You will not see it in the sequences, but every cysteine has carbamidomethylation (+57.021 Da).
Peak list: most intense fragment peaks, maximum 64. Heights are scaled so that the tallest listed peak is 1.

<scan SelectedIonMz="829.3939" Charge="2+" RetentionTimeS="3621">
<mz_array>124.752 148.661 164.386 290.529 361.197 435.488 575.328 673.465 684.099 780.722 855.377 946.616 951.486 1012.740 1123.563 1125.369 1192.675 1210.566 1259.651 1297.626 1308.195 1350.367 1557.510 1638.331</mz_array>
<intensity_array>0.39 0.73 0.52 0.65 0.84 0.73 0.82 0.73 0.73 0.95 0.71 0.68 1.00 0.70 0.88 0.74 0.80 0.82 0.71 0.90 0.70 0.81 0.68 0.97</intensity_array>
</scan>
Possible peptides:
  TSTASSGDNYVTLWR (prob. 0.90)
Calculated monoisotopic mass: 1656.7744 Da; Precursor error: -0.7 ppm; Share of listed intensity explained: 29%; From protein: Protein furry homolog (Fry, E9Q8I9); Residues: 902-916; Neutral mass: 1656.773 Da; Order not fixed by the main ion series: T1-A4, G7-D8, N9-V11, T12-L13, W14-R15
Annotated peaks: y7 (951.486), y11 (1297.626), y9 (1123.563), y2 (361.197), y10 (1210.566), y4 (575.328)

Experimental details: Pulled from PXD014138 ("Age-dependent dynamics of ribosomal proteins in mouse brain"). The sample material stems from Mus musculus. Conditions of this sample: strain: CD-1 IGS. Cleaved with trypsin. The instrument in this experiment was Orbitrap Fusion.